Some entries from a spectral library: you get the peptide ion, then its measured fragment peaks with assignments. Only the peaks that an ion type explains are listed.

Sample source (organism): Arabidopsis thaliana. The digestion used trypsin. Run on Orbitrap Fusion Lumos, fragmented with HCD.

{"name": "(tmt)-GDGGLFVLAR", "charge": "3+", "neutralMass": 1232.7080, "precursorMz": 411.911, "masses": [112.09,120.08,157.13,158.09,175.12,185.13,185.16,213.16,219.15,229.13,230.17,246.16,247.14,287.19,342.21,359.24,402.22,458.31,459.24,488.27,516.26,601.35,605.38,629.35,748.42,776.41], "heights": [0.03,0.81,0.03,0.08,0.35,0.04,0.05,0.05,0.18,0.13,0.13,0.16,0.09,0.02,0.07,0.64,0.13,0.53,0.17,0.20,1.00,0.52,0.30,0.49,0.08,0.14], "label": ["imm(R-NH3)","imm(F)","internal-LA-CO","y1-NH3","y1","internal-LA","internal-VL-CO","internal-VL","internal-FV-CO","y2-NH3","tag ion","y2","internal-FV","b1","y3-NH3","y3","b2","y4","b3","a4","b4","a5","y5","b5","a6","b6"]}
Estimated confidence: 0.99

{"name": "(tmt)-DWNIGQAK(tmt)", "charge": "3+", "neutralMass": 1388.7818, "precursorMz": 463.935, "masses": [186.09,230.17,317.20,345.20,376.28,447.31,503.28,531.28,558.34,575.37,615.37,617.32,632.39,645.32,730.41,758.40,815.43], "heights": [0.07,0.22,0.03,0.16,0.49,0.64,0.06,0.16,0.10,0.19,0.11,0.14,0.32,1.00,0.08,0.07,0.10], "label": ["internal-GQ","tag ion","a1","b1","y1","y2","a2","b2","y3-NH3","y3","y4-NH3","a3","y4","b3","a4","b4","b5"]}
Estimated confidence: 0.99

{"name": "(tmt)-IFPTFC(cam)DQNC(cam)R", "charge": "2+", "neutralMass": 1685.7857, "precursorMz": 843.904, "masses": [120.08,175.12,230.17,315.26,343.26,490.33,577.26,1100.42,1110.55,1197.49,1344.56], "heights": [0.07,0.14,1.00,0.34,0.50,0.18,0.22,0.08,0.13,0.38,0.26], "label": ["imm(F)","y1","tag ion","a1","b1","b2","y4","y8","b7","y9","y10"]}
Estimated confidence: 0.98

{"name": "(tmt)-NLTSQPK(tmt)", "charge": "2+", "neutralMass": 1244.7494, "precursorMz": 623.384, "masses": [230.17,316.22,344.21,376.28,429.30,457.30,473.33,540.33,558.35,583.38,584.36,614.38,614.87,627.37,645.38,688.42,745.44,755.43,756.42,773.44,789.47,902.55], "heights": [0.99,0.05,0.45,0.36,0.14,0.25,1.00,0.04,0.22,0.04,0.04,0.18,0.24,0.07,0.21,0.21,0.20,0.08,0.05,0.54,0.31,0.15], "label": ["tag ion","a1","b1","y1","a2","b2","y2","b3-H2O","b3","y3-H2O","y3-NH3","p-H2O 2+","p-NH3 2+","b4-H2O","b4","y4","a5","b5-H2O","b5-NH3","b5","y5","y6"]}
Estimated confidence: 0.99

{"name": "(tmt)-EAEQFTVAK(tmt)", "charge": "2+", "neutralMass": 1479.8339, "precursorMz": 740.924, "masses": [230.17,331.22,359.21,376.28,430.25,447.31,531.30,546.38,559.29,647.43,659.36,687.35,731.92,732.41,794.50,806.43,834.42,905.53,917.46,922.56,935.47,1016.52,1034.54,1051.60,1105.57,1122.63], "heights": [1.00,0.14,0.27,0.42,0.14,0.29,0.08,0.07,0.21,0.18,0.05,0.23,0.13,0.15,0.14,0.05,0.21,0.05,0.09,0.09,0.21,0.07,0.19,0.09,0.16,0.12], "label": ["tag ion","a1","b1","y1","b2","y2","a3","y3","b3","y4","a4","b4","p-H2O 2+","p-NH3 2+","y5","a5","b5","y6-NH3","b6-H2O","y6","b6","b7-H2O","b7","y7","b8","y8"]}
Estimated confidence: 0.99

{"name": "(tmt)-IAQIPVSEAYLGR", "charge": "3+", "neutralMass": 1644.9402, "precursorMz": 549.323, "masses": [136.08,169.13,175.12,183.15,197.13,211.14,217.08,230.17,232.14,266.15,284.16,288.12,315.26,328.20,343.26,345.23,414.29,496.27,508.29,514.36,542.35,579.33,627.44,655.44,708.37,777.39,795.40,851.56,894.47,973.51,991.52], "heights": [0.10,0.24,0.06,0.03,0.08,0.02,0.03,0.13,0.04,0.03,0.05,0.03,0.03,0.03,0.08,0.05,0.19,0.05,0.12,0.10,1.00,0.21,0.10,0.61,0.12,0.02,0.69,0.03,0.18,0.02,0.46], "label": ["imm(Y)","internal-PV-CO","y1","internal-IP-CO","internal-PV","internal-IP","internal-SE","tag ion","y2","internal-PVS-H2O","internal-PVS","internal-SEA","a1","y3-NH3","b1","y3","b2","y9 2+","y4","a3","b3","y5","a4","b4","y6","y7-H2O","y7","b6","y8","y9-H2O","y9"]}
Estimated confidence: 0.99